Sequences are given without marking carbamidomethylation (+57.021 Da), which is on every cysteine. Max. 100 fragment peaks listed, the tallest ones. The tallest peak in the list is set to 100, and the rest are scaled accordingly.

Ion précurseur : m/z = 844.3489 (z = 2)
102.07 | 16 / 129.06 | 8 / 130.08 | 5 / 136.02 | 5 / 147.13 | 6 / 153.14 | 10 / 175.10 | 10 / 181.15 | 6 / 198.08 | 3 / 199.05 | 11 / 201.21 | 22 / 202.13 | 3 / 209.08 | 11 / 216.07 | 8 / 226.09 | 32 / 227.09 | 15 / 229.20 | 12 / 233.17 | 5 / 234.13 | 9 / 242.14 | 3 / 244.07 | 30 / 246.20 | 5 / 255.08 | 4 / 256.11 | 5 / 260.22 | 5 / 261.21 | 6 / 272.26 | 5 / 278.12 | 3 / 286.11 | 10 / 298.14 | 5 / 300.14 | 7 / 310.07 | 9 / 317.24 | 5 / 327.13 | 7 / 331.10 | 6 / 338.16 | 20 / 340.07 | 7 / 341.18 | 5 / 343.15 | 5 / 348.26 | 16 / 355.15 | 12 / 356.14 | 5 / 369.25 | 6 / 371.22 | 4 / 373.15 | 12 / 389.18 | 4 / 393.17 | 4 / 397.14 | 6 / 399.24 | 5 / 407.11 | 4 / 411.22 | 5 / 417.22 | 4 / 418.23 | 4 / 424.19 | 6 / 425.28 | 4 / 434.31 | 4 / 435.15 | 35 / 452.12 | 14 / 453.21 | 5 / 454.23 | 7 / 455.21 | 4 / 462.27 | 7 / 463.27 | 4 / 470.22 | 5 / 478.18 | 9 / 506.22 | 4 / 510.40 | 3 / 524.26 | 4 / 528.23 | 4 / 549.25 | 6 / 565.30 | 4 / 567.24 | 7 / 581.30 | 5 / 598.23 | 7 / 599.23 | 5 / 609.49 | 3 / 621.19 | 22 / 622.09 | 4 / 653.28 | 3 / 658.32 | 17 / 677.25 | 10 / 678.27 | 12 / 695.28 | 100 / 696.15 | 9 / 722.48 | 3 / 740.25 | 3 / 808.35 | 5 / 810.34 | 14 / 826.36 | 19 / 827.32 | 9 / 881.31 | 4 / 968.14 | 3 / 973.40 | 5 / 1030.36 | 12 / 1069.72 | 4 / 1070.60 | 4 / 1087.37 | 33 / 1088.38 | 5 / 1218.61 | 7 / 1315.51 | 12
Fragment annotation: 147.13 y1, 234.13 y2, 348.26 y3, 435.15 y4, 598.23 y5, 695.28 y6, 810.34 y7, 973.40 y8, 1030.36 y9, 1087.37 y10, 1218.61 y11, 1315.51 y12, 244.07 b2, 373.15 b3, 470.22 b4, 129.06 y1-18, 331.10 y3-17, 417.22 y4-18, 418.23 y4-17, 581.30 y5-17, 677.25 y6-18, 678.27 y6-17, 478.18 y8-18^2, 226.09 b2-18, 355.15 b3-18, 452.12 b4-18, 102.07 a1, 658.32 b6 or y12^2, 136.02 immonium Y, 696.15 y6+i, 1088.38 y10+i
Rank 1: ENEPMGGYDPYSNSK (99%)
Modifications: none; Formula: C71H102N18O28S; Theoretical neutral mass: 1686.6832 Da; Precursor error: +0.0 ppm; Share of listed intensity explained: 51%; Measured neutral mass: 1686.683 Da; Order not fixed by the main ion series: E1-N2

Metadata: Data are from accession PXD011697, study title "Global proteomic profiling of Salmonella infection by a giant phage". Sample species: Salmonella phage SPN3US. Experimental condition: material: cells; medium: M9CA medium with glucose. The proteins were cleaved with trypsin. Which instrument? Orbitrap Fusion Lumos. Fragment masses are of low resolution, good to about 0.5 m/z.